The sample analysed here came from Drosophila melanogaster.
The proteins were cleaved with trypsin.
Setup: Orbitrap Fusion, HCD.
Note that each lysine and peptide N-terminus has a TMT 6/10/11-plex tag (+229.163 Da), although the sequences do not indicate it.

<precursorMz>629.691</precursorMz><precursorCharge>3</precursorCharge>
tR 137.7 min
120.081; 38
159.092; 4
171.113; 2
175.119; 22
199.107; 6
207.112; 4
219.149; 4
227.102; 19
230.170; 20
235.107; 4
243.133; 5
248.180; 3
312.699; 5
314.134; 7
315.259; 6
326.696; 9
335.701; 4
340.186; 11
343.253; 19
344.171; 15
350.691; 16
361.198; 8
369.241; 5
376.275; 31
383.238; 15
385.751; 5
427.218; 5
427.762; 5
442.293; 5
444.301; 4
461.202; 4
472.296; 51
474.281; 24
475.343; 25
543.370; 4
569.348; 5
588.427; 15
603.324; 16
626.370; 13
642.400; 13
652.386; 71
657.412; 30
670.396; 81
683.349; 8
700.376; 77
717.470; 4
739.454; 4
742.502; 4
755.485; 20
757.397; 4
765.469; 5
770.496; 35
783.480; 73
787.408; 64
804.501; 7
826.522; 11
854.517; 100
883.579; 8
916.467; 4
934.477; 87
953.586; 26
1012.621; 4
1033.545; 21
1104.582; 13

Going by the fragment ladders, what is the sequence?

From precursor m/z 629.691 and charge 3+, the neutral mass comes to 1886.051 Da.

y ladder, read from the C-terminal end, beginning with water plus a proton (19.018):
y1 175.119: +156.101 = R
y2 361.198: +186.079 = W
y3 474.281: +113.083 = L/I
y4 603.324: +129.043 = E
y5 700.376: +97.052 = P
y6 787.408: +87.032 = S
y7 934.477: +147.069 = F
y8 1033.545: +99.068 = V
y9 1104.582: +71.037 = A
The last y ion falls 782.48 short of MH+, which corresponds to a gap, left open

b ions, from the N-terminus, starting at a proton (1.007):
b1 343.253: +342.246 = L/I with the terminal +229.16
b2 472.296: +129.043 = E
b3 569.348: +97.052 = P
b4 670.396: +101.048 = T
b5 783.480: +113.084 = L/I
b6 854.517: +71.037 = A
b7 953.586: +99.069 = V

The spectrum matches IEPTLAVFSPEIWR, whose calculated mass is 1886.050 Da. The steps do not tell L from I, so the letters chosen there are not shown by the ladders.

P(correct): 0.99
Peak labels:
175.119 → y1
361.198 → y2
474.281 → y3
603.324 → y4
700.376 → y5
350.691 → y5++
787.408 → y6
934.477 → y7
1033.545 → y8
1104.582 → y9
343.253 → b1
472.296 → b2
569.348 → b3
670.396 → b4
783.480 → b5
854.517 → b6
953.586 → b7
344.171 → y2-NH3
683.349 → y5-NH3
916.467 → y7-H2O
652.386 → b4-H2O
765.469 → b5-H2O
315.259 → a1
444.301 → a2
642.400 → a4
755.485 → a5
826.522 → a6
171.113 → AV internal
199.107 → PT internal
207.112 → FS-CO internal
227.102 → EP internal
235.107 → FS internal
243.133 → EI internal
314.134 → SPE internal
340.186 → PEI internal
427.218 → SPEI internal
461.202 → FSPE internal
120.081 → imm(F)
159.092 → imm(W)
230.170 → tag ion